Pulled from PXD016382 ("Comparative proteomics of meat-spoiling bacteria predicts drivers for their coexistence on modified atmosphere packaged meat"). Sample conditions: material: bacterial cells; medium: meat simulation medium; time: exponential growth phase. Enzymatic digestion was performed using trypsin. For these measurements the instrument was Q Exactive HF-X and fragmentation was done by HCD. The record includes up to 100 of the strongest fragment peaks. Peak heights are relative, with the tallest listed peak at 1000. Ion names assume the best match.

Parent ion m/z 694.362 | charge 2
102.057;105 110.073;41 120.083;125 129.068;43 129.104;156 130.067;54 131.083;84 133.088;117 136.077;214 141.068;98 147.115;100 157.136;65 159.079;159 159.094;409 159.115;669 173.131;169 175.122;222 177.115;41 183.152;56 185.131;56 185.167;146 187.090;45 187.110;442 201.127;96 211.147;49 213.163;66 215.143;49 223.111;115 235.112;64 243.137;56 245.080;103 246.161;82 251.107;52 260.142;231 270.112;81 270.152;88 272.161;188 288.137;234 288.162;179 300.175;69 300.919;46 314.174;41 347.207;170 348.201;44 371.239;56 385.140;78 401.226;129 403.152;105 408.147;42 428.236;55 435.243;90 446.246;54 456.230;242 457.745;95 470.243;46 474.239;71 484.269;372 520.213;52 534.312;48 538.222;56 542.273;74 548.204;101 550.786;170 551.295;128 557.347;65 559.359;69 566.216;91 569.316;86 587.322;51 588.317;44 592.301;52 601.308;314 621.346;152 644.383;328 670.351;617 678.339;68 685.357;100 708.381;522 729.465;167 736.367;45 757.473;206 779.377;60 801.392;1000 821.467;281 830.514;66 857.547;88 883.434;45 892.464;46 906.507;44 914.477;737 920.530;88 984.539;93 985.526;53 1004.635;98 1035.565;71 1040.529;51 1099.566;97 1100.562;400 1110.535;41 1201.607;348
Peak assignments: 175.122 y1; 246.161 y2; 347.207 y3; 484.269 y4; 670.351 y5; 801.392 y6; 914.477 y7; 457.745 y7^2; 1100.562 y8; 550.786 y8^2; 1201.607 y9; 601.308 y9^2; 187.110 b2; 288.162 b3; 474.239 b4; 587.322 b5; 542.273 y8-NH3^2; 592.301 y9-H2O^2; 270.152 b3-H2O; 456.230 b4-H2O; 569.316 b5-H2O; 159.115 a2; 446.246 a4; 685.357 precursor-H2O^2; 173.131 internal VT-CO; 201.127 internal VT; 260.142 internal TW-CO; 288.137 internal TW; 300.175 internal WL; 401.226 internal TWL; 110.073 imm. H; 159.094 imm. W
Peptide matches:
1. SVTWLMWHTAR (0.99)
Formula: C64H94N18O15S; Calculated mass: 1386.6867 Da; From protein: DUF664 domain-containing protein (RAK27_10970, A0AAW9K374); Protein's organism: Carnobacterium maltaromaticum; Residues the ladder does not order: S1-V2
Likely also present: GTEDYISSVLM(ox)R, 2+, precursor 693.84. Ions: 159.079 b2; 403.152 b4; 435.243 y3; 534.312 y4; 566.216 b5; 621.346 y5; 708.381 y6; 821.467 y7; 1099.566 y9